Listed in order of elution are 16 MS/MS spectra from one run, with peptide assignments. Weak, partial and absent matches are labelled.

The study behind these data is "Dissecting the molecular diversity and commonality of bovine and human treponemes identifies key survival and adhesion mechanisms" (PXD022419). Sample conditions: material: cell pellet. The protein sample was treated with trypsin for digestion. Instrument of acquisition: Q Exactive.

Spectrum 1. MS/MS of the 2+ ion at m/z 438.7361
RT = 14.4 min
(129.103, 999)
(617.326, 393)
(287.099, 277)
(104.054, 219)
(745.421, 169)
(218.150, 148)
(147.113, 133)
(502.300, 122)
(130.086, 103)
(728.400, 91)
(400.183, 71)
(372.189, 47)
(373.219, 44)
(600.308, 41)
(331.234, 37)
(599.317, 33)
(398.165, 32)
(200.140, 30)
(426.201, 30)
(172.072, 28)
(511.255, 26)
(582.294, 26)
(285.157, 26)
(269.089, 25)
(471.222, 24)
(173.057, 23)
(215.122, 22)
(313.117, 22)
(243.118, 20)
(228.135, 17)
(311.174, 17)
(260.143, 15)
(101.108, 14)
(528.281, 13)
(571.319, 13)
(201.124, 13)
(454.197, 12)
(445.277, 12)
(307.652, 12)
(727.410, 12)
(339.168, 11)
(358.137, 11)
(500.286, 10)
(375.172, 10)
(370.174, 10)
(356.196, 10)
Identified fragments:
mz,ion
147.113,y1
218.150,y2
331.234,y3
445.277,y4
502.300,y5
617.326,y6
745.421,y7
260.143,b2
375.172,b3
129.103,y1-18
130.086,y1-17
200.140,y2-18
201.124,y2-17
599.317,y6-18
727.410,y7-18
728.400,y7-17
243.118,b2-17
172.072,internal GN
173.057,internal DG
228.135,internal NL
285.157,internal GNL
287.099,internal DGN
356.196,internal GNLA
400.183,internal DGNL
101.108,imm(K)
104.054,imm(M)
First choice: MKDGNLAK
Confidence: 99%
Also possible: none found
Calculated monoisotopic mass: 875.4535 Da | Error: +4.7 ppm

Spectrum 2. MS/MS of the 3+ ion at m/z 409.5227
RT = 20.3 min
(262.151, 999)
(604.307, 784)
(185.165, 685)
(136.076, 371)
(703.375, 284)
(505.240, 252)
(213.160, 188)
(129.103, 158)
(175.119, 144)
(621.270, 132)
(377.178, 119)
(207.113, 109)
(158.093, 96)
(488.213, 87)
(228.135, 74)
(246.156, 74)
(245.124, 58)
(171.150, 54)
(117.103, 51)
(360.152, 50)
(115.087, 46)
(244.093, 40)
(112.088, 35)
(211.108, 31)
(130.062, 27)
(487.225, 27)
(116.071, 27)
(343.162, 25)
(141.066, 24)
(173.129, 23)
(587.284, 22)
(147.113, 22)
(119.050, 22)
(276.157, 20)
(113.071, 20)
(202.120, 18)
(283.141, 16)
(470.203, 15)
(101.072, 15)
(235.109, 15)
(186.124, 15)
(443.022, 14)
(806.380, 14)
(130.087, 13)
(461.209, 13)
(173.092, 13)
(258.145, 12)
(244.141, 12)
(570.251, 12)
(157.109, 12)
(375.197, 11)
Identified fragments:
mz,ion
175.119,y1
246.156,y2
375.197,y3
621.270,y5
806.380,y7
461.209,y8(2+)
235.109,b2
157.109,y1-18
158.093,y1-17
488.213,y9-17(2+)
207.113,a2
112.088,imm(R-17)
136.076,imm(Y)
First choice: AYADGKDMEAR
Confidence: 99%
Also possible: none found
Calculated monoisotopic mass: 1225.5397 Da | Error: +5.3 ppm
Probably co-isolated: IVVQDSR/2 at m/z 408.73, with b2 213.160, y2 262.151, y3 377.178, y4 505.240, y5 604.307, y6 703.375

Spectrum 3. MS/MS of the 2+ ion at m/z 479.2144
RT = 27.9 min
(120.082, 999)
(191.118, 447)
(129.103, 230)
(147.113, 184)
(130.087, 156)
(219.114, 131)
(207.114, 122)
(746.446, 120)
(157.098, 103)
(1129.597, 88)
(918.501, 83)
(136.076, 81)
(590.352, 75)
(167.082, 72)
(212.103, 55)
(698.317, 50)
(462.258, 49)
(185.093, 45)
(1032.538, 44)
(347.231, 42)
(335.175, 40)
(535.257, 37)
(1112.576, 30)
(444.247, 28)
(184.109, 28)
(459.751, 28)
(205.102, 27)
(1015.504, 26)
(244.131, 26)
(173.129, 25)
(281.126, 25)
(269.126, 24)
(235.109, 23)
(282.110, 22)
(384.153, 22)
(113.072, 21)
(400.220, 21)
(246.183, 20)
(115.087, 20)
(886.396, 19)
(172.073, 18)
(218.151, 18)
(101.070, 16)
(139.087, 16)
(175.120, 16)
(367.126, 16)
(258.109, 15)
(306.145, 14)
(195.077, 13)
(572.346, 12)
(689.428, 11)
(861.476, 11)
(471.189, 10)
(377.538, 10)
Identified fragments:
mz,ion
147.113,y1
335.175,y3
535.257,y5
698.317,y6
886.396,y8
129.103,y1-18
130.087,y1-17
101.070,a2
136.076,imm(Y)
First choice: AGMYAEGMK
Confidence: 90%
Also possible: none found
Calculated monoisotopic mass: 956.4096 Da | Error: +4.9 ppm
Probably co-isolated: AFSPNGDGVKDTVK/3 at m/z 478.91, with b2 219.114, y2 246.183, b3 306.145, y3 347.231, y4 462.258, y5 590.352, y7 746.446, y8 861.476, y10 1032.538

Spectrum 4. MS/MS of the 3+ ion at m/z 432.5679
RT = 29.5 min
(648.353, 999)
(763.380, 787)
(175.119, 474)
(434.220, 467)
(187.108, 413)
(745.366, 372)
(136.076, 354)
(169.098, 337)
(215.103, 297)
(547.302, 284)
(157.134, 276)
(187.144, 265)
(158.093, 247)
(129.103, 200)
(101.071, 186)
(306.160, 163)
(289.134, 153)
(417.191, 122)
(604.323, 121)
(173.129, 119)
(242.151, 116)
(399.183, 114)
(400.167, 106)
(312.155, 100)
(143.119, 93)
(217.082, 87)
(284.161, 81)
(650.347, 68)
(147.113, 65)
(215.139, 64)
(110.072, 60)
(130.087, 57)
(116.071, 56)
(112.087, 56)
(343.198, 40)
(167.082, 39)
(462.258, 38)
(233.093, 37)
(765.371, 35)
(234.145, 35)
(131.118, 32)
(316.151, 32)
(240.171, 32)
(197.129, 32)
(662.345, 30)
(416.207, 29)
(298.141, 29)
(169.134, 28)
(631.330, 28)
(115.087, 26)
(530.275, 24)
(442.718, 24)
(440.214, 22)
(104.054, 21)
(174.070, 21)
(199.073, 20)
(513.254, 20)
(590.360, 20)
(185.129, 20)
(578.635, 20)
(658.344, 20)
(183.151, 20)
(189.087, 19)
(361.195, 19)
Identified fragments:
mz,ion
147.113,y1
234.145,y2
462.258,y4
590.360,y5
185.129,b2
129.103,y1-18
130.087,y1-17
604.323,y11-17(2+)
157.134,a2
136.076,imm(Y)
First choice: AIYDSGVKEVSK
Confidence: 90%
Also possible: none found
Calculated monoisotopic mass: 1294.6769 Da | Error: +3.8 ppm
Probably co-isolated: VDTLQMR/2 at m/z 431.73, with y1 175.119, b2 215.103, y2 306.160, b3 316.151, y3 434.220, y4 547.302, y5 648.353, y6 763.380

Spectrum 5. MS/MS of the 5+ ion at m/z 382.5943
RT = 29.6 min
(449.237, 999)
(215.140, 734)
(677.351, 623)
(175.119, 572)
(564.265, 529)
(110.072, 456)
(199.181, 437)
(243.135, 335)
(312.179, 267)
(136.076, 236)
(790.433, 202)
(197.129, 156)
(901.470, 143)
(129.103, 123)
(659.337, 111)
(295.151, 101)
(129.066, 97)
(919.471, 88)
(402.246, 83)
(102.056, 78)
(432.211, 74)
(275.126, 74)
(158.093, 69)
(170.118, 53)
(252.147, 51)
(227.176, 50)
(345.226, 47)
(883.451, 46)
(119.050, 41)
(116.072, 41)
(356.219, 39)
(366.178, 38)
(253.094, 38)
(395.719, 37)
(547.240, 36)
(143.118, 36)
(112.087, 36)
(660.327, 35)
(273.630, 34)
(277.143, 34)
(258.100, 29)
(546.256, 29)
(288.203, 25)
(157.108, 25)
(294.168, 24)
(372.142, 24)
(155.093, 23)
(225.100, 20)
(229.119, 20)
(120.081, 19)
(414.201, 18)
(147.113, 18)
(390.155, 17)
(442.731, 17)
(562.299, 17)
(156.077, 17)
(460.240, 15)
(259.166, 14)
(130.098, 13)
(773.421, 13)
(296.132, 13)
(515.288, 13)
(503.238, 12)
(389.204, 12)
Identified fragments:
mz,ion
175.119,y1
288.203,y2
345.226,y3
402.246,y4
919.471,y16(2+)
515.288,b5
503.238,b13(3+)
157.108,y1-18
158.093,y1-17
389.204,y8-17(2+)
660.327,b6-18
110.072,imm(H)
112.087,imm(R-17)
136.076,imm(Y)
First choice: ASDKIYYHHTGYAGGIR
Confidence: 90%
Also possible: none found
Calculated monoisotopic mass: 1907.9278 Da | Error: +3.8 ppm
Probably co-isolated: IIEIIDHHR/3 at m/z 382.55, with b2 227.176, y2 312.179, b3 356.219, y3 449.237, y4 564.265, y5 677.351, y6 790.433

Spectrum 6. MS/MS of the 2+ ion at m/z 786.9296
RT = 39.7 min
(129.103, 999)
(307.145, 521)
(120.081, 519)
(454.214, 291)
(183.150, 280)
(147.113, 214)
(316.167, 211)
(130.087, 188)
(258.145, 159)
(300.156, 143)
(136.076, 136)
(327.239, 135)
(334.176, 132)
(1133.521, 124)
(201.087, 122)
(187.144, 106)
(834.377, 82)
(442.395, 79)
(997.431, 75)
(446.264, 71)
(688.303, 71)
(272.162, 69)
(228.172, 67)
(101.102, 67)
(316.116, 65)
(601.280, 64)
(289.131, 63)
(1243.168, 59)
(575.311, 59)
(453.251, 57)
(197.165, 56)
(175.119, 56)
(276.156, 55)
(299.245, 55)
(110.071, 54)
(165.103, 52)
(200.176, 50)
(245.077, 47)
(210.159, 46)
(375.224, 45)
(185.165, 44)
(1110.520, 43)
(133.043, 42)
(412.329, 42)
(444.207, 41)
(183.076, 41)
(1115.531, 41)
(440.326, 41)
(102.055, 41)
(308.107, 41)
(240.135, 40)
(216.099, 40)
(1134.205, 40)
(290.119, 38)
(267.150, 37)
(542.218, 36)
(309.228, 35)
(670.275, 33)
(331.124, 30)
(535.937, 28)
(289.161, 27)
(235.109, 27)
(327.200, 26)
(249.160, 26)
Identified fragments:
mz,ion
147.113,y1
276.156,y2
375.224,y3
446.264,y4
575.311,y5
1133.521,y10
228.172,b2
327.239,b3
440.326,b4
129.103,y1-18
130.087,y1-17
258.145,y2-18
1115.531,y10-18
210.159,b2-18
309.228,b3-18
200.176,a2
299.245,a3
412.329,a4
300.156,internal EAV
316.116,internal DEA
331.124,internal NTD
444.207,internal INTD
102.055,imm(E)
First choice: KVVINTDLDEAVEK
Confidence: 99%
Also possible: none found
Calculated monoisotopic mass: 1571.8407 Da | Error: +2.5 ppm

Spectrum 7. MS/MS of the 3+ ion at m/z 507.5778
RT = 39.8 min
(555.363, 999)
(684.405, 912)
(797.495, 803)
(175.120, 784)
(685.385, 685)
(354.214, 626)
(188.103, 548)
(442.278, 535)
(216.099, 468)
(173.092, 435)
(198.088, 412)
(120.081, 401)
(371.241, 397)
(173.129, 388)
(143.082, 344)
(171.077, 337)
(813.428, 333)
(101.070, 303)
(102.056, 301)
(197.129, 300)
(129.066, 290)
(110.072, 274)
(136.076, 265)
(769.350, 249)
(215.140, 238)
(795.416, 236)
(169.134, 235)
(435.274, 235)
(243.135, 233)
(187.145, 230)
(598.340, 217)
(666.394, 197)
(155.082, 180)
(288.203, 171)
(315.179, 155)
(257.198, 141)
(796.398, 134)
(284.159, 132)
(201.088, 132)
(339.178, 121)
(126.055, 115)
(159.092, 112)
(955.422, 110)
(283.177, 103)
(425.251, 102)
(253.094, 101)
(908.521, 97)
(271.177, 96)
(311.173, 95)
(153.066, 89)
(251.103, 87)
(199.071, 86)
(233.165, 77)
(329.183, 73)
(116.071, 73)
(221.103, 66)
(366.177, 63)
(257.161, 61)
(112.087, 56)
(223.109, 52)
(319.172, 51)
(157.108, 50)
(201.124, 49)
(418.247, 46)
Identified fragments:
mz,ion
175.120,y1
319.172,y3
769.350,y7
955.422,y8
201.124,b2
157.108,y1-18
216.099,y4-17(2+)
173.129,a2
102.056,imm(E)
110.072,imm(H)
112.087,imm(R-17)
136.076,imm(Y)
159.092,imm(W)
First choice: TVIDHWGYTESGR
Confidence: 90%
Also possible: none found
Calculated monoisotopic mass: 1519.7056 Da | Error: +3.9 ppm
Probably co-isolated: NTLELAPVR/2 at m/z 506.80, with b3 329.183, y3 371.241, y4 442.278, y5 555.363, y6 684.405, y7 797.495

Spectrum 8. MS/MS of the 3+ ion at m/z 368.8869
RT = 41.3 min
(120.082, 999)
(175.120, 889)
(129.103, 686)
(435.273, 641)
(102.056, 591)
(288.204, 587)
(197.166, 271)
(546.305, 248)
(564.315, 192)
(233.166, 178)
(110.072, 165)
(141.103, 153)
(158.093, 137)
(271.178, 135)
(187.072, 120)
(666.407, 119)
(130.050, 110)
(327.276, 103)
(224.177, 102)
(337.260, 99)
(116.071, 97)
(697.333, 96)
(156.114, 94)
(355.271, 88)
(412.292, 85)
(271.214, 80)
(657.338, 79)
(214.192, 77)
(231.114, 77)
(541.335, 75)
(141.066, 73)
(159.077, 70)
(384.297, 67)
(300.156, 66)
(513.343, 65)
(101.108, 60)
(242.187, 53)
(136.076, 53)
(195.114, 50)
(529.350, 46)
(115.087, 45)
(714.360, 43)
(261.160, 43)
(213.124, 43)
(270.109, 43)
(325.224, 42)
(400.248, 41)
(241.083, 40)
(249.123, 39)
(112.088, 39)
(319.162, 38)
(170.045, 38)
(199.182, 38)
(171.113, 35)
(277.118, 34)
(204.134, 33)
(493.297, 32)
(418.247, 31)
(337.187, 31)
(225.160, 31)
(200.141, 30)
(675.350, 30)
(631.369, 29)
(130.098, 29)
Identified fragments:
mz,ion
175.120,y1
288.204,y2
435.273,y3
564.315,y4
242.187,b2
355.271,b3
412.292,b4
541.335,b5
158.093,y1-17
271.178,y2-17
418.247,y3-17
546.305,y4-18
675.350,y5-18
224.177,b2-18
225.160,b2-17
337.260,b3-18
101.108,a1
214.192,a2
327.276,a3
384.297,a4
513.343,a5
159.077,internal GE-28
171.113,internal IG
187.072,internal GE
233.166,internal FI-28
249.123,internal EF-28
261.160,internal FI
277.118,internal EF
300.156,internal IGE
102.056,imm(E)
112.088,imm(R-17)
120.082,imm(F)
First choice: KIIGEEFIR
Confidence: 99%
Also possible: none found
Calculated monoisotopic mass: 1103.6339 Da | Error: +4.5 ppm

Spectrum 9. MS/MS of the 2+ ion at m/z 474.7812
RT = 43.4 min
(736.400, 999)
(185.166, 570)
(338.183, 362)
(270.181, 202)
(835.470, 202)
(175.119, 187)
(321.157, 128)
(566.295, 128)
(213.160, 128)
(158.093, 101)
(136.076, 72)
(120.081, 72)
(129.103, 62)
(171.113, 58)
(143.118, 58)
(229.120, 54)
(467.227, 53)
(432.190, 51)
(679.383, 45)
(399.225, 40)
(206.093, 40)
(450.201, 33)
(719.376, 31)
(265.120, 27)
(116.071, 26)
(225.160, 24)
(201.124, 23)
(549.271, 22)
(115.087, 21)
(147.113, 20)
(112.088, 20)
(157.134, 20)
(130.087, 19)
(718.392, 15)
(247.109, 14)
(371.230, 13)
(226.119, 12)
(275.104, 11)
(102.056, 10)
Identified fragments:
mz,ion
175.119,y1
338.183,y2
467.227,y3
566.295,y4
679.383,y5
736.400,y6
835.470,y7
213.160,b2
270.181,b3
158.093,y1-17
321.157,y2-17
450.201,y3-17
549.271,y4-17
718.392,y6-18
719.376,y6-17
185.166,a2
143.118,internal GL-28
171.113,internal GL
201.124,internal VE-28
229.120,internal VE
399.225,internal GLVE
102.056,imm(E)
112.088,imm(R-17)
136.076,imm(Y)
First choice: IVGLVEYR
Confidence: 99%
Also possible: none found
Calculated monoisotopic mass: 947.5440 Da | Error: +4.0 ppm

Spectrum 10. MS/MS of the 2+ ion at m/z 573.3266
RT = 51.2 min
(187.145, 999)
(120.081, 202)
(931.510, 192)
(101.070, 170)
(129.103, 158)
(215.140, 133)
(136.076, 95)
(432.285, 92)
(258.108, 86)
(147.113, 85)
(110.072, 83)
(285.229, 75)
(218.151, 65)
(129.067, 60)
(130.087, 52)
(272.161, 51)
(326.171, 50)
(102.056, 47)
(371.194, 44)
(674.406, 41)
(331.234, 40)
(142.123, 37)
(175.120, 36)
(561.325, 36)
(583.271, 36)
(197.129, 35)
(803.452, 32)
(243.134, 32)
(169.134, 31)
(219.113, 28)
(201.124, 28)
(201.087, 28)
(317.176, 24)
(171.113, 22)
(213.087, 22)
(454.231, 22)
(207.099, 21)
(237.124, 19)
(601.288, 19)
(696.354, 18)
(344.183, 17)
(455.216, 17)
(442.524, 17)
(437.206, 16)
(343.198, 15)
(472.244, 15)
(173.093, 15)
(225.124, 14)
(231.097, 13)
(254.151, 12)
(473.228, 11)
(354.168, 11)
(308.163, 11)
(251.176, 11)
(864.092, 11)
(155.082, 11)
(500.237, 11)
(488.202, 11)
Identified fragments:
mz,ion
147.113,y1
218.151,y2
331.234,y3
432.285,y4
561.325,y5
674.406,y6
803.452,y7
931.510,y9
215.140,b2
272.161,b3
343.198,b4
472.244,b5
129.103,y1-18
130.087,y1-17
201.124,y2-17
197.129,b2-18
254.151,b3-18
454.231,b5-18
696.354,b7-18
187.145,a2
101.070,internal GA-28
129.067,internal GA
171.113,internal LG
173.093,internal AE-28
201.087,internal AE
213.087,internal ET-18
225.124,internal EI-18
231.097,internal ET
243.134,internal EI
258.108,internal GAE
326.171,internal IET-18
344.183,internal IET
371.194,internal LGAE
473.228,internal EIET
102.056,imm(E)
First choice: TLGAEIETLAK
Confidence: 99%
Also possible: none found
Calculated monoisotopic mass: 1144.6340 Da | Error: +4.1 ppm

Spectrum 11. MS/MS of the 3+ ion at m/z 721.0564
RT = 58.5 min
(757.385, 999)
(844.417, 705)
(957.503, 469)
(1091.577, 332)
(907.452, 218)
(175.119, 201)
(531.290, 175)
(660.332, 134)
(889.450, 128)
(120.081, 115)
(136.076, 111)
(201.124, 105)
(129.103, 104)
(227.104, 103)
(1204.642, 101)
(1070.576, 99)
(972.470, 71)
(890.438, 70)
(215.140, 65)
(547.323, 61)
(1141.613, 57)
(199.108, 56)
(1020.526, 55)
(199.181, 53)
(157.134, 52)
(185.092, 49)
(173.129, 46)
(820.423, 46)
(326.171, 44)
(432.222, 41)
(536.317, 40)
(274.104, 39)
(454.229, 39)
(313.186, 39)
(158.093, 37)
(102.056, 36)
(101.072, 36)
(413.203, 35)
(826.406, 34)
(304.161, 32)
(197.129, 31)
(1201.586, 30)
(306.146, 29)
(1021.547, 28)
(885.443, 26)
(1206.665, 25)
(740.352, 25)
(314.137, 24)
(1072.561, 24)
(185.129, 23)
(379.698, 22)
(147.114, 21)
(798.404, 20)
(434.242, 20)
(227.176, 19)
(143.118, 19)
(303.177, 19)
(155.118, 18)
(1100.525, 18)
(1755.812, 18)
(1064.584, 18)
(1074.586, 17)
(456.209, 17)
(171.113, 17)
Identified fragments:
mz,ion
175.119,y1
304.161,y2
432.222,y3
531.290,y4
660.332,y5
757.385,y6
844.417,y7
957.503,y8
1070.576,y9
1141.613,y10
434.242,b4
547.323,b5
820.423,b8
907.452,b9
454.229,b9(2+)
1020.526,b10
1091.577,b11
1204.642,b12
158.093,y1-17
740.352,y6-17
826.406,y7-18
199.108,b2-17
889.450,b9-18
890.438,b9-17
157.134,internal AL-28
173.129,internal LS-28
185.092,internal SP
185.129,internal AL
199.181,internal IL-28
201.124,internal LS
227.104,internal PE
227.176,internal IL
274.104,internal SGE
306.146,internal SFA
314.137,internal SPE
326.171,internal PEV
413.203,internal SPEV
101.072,imm(Q)
102.056,imm(E)
120.081,imm(F)
First choice: KSFALSGESLAILSPEVQER
Confidence: 99%
Also possible: none found
Calculated monoisotopic mass: 2160.1426 Da | Error: +2.2 ppm

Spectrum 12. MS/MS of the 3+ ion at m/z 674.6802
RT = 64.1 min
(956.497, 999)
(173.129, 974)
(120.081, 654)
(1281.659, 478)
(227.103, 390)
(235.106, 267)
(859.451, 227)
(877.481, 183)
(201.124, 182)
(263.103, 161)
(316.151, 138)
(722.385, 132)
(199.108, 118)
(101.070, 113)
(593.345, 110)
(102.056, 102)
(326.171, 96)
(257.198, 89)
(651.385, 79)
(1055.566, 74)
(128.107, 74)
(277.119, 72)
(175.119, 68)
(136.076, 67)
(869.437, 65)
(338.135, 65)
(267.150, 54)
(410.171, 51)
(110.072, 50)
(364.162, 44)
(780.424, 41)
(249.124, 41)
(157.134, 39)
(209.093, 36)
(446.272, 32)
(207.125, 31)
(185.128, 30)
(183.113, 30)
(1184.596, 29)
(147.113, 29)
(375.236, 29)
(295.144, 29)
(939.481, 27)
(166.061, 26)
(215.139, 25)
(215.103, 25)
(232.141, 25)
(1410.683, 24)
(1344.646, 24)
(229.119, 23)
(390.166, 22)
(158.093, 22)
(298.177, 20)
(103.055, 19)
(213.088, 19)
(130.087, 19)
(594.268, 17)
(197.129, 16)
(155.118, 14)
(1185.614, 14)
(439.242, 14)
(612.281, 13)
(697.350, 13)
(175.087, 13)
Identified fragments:
mz,ion
175.119,y1
375.236,y3
651.385,y5
780.424,y6
877.481,y7
439.242,y7(2+)
185.128,b2
869.437,b8
158.093,y1-17
157.134,a2
390.166,internal PEY
102.056,imm(E)
120.081,imm(F)
136.076,imm(Y)
First choice: IAIDVENNFEPEYITVR
Confidence: 90%
Also possible: none found
Calculated monoisotopic mass: 2021.0106 Da | Error: +4.1 ppm

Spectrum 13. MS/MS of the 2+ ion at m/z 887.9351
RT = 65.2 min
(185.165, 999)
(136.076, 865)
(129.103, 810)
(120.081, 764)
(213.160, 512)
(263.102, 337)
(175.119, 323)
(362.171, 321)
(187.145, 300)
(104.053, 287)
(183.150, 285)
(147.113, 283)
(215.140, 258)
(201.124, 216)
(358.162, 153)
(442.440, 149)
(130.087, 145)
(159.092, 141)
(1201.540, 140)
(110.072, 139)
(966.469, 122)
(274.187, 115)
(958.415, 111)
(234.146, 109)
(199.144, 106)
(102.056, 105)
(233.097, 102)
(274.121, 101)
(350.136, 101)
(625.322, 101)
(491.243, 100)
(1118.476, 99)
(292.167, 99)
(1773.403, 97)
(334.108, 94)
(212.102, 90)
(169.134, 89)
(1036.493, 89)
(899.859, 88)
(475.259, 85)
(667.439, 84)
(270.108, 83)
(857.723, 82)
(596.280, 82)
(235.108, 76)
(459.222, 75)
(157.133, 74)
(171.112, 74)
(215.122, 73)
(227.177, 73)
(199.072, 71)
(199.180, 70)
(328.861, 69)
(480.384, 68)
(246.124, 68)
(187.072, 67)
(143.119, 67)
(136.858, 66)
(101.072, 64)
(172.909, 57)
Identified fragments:
mz,ion
147.113,y1
234.146,y2
625.322,y5
958.415,y8
1201.540,y11
213.160,b2
475.259,b4
129.103,y1-18
130.087,y1-17
1036.493,y10-64
185.165,a2
187.072,internal DA
201.124,internal VT
235.108,internal AY
263.102,internal FD
334.108,internal AM[+15.9949]D
350.136,internal DAY
362.171,internal VFD
104.053,imm(M)
120.081,imm(F)
136.076,imm(Y)
First choice: LVFDVTAAM[+15.9949]DAYDLSK
Confidence: 90%
Also possible: none found
Calculated monoisotopic mass: 1773.8495 Da | Error: +3.5 ppm

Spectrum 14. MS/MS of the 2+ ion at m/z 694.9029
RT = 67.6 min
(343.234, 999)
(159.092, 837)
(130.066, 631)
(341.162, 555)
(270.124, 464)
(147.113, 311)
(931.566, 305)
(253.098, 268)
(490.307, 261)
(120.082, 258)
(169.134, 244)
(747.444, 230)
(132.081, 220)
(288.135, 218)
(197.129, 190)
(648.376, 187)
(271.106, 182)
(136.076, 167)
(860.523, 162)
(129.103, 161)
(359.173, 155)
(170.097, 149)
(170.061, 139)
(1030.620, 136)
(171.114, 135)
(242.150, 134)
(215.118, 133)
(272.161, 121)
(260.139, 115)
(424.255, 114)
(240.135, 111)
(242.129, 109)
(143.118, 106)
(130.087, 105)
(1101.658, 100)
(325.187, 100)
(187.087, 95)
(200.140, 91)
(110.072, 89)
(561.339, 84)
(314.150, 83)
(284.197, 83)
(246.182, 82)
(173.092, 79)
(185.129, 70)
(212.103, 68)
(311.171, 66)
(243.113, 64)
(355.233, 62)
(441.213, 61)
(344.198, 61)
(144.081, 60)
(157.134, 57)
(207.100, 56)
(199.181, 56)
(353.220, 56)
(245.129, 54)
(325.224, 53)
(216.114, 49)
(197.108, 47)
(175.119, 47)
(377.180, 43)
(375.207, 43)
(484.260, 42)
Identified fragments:
mz,ion
147.113,y1
246.182,y2
343.234,y3
490.307,y4
561.339,y5
648.376,y6
747.444,y7
860.523,y8
931.566,y9
1030.620,y10
1101.658,y11
288.135,b2
359.173,b3
129.103,y1-18
130.087,y1-17
325.224,y3-18
270.124,b2-18
341.162,b3-18
260.139,a2
143.118,internal AV-28
157.134,internal AI-28
169.134,internal PV-28
171.114,internal AV
173.092,internal TA
185.129,internal AI
197.129,internal PV
242.150,internal AVA
245.129,internal FP
272.161,internal TAV
284.197,internal VAI
344.198,internal FPV
355.233,internal AVAI
120.082,imm(F)
159.092,imm(W)
First choice: WTAVAIVSAFPVK
Confidence: 99%
Also possible: none found
Calculated monoisotopic mass: 1387.7864 Da | Error: +3.5 ppm

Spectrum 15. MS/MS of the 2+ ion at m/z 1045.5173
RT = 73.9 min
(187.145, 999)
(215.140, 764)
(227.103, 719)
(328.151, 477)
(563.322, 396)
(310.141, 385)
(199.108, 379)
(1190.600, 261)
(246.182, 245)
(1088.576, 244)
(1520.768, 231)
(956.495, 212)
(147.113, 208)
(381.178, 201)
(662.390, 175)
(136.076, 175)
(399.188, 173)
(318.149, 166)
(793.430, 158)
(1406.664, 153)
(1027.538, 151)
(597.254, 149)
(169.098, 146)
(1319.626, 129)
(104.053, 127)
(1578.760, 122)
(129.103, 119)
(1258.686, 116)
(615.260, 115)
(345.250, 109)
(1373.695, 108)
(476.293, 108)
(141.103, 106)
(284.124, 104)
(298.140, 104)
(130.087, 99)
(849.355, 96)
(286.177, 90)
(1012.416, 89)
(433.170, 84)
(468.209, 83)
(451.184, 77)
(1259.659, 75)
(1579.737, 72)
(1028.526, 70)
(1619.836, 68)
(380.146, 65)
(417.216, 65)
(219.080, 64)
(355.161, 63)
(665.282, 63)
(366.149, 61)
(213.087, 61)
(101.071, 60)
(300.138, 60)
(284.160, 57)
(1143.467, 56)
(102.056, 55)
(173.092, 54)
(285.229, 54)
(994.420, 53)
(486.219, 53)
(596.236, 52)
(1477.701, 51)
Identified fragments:
mz,ion
147.113,y1
246.182,y2
345.250,y3
476.293,y4
563.322,y5
662.390,y6
793.430,y7
956.495,y8
1027.538,y9
1190.600,y10
1319.626,y11
1406.664,y12
1477.701,y13
1578.760,y14
215.140,b2
286.177,b3
129.103,y1-18
130.087,y1-17
187.145,a2
141.103,internal AP-28
169.098,internal AP
173.092,internal TA
199.108,internal PE-28
219.080,internal SM
227.103,internal PE
298.140,internal APE
300.138,internal MVS-18
310.141,internal PET-18
318.149,internal MVS
328.151,internal PET
366.149,internal AYM
380.146,internal SEY
399.188,internal APET
417.216,internal VSMV
451.184,internal ASEY
486.219,internal PETAS
615.260,internal PETASE
102.056,imm(E)
104.053,imm(M)
136.076,imm(Y)
First choice: TLAPETASEYAYMVSMVVK
Confidence: 99%
Also possible: none found
Calculated monoisotopic mass: 2089.0112 Da | Error: +4.2 ppm

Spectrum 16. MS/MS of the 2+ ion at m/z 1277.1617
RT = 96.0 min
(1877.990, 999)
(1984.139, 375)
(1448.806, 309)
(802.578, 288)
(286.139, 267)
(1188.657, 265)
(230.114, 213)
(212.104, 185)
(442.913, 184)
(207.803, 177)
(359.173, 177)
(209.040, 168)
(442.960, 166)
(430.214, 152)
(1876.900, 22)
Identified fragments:
mz,ion
1188.657,y11
1448.806,y13
1877.990,y17
286.139,b3
212.104,internal GAT-18
230.114,internal GAT
359.173,internal PFN
First choice: DLGATMSPFNAFLTNLGTETLALR
Confidence: 60%
Also possible: none found